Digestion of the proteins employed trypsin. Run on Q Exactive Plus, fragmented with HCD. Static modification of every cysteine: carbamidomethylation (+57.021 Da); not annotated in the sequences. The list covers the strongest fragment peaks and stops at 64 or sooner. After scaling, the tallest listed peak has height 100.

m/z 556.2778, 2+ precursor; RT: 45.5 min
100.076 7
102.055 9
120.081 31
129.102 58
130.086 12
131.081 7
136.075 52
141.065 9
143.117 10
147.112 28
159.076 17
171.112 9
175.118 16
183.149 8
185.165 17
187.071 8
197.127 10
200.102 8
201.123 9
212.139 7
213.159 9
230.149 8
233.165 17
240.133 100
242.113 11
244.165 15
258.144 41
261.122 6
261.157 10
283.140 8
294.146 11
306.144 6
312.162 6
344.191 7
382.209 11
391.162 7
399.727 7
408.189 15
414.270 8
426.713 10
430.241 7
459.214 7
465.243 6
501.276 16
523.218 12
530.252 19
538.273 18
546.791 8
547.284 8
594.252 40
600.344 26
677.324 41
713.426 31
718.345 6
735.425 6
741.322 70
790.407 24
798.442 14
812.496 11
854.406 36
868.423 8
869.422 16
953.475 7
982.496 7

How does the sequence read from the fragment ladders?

Precursor (2+) at m/z 556.2778: neutral mass 1110.541 Da.

From a start of water plus a proton (19.018), the y ions read from the C-terminal end:
y1 147.112: +128.094 = K
y2 294.146: +147.034 = M(+15.99)
y3 408.189: +114.043 = N
y4 523.218: +115.029 = D
y5 594.252: +71.034 = A
y6 741.322: +147.070 = F
y7 854.406: +113.084 = L/I
y8 953.475: +99.069 = V
Last y -> MH+ (whole peptide): 158.07 = a gap (could be A + S, or G + T, in either order)

The b series is read from the N-terminus and starts from a proton (1.007):
b2 159.076: +158.069 = a gap (could be A + S, or G + T, in either order)
b3 258.144: +99.068 = V

Combined: {158.069}VLFADNM(+15.99)K. These steps give only the mass of each gap. L is written for L/I.

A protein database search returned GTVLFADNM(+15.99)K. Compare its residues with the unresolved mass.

- GT: calculated 158.069, observed 158.069
Its calculated mass is 1110.538 Da, and the precursor gives 1110.541.

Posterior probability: 99%
Peak assignments:
imm F: 120.081
y1-H2O: 129.102
y1-NH3: 130.086
a2: 131.081
b2-H2O: 141.065
y1: 147.112
b2: 159.076
internal VL-CO: 185.165
internal AD: 187.071
internal TV: 201.123
internal VL: 213.159
a3: 230.149
internal LF-CO: 233.165
b3-H2O: 240.133
b3: 258.144
internal LF: 261.157
y2: 294.146
y3-CH4SO: 344.191
y3-NH3: 391.162
y3: 408.189
y4: 523.218
y5-CH4SO: 530.252
y5: 594.252
y6-CH4SO: 677.324
y6: 741.322
y7-CH4SO: 790.407
y7: 854.406
y8: 953.475
Probably co-isolated: AGATVIVATPGR, 2+, precursor 556.83. Ions: y1 175.118, b3 200.102, y4 430.241, y5 501.276, y6 600.344, y7 713.426, y8 812.496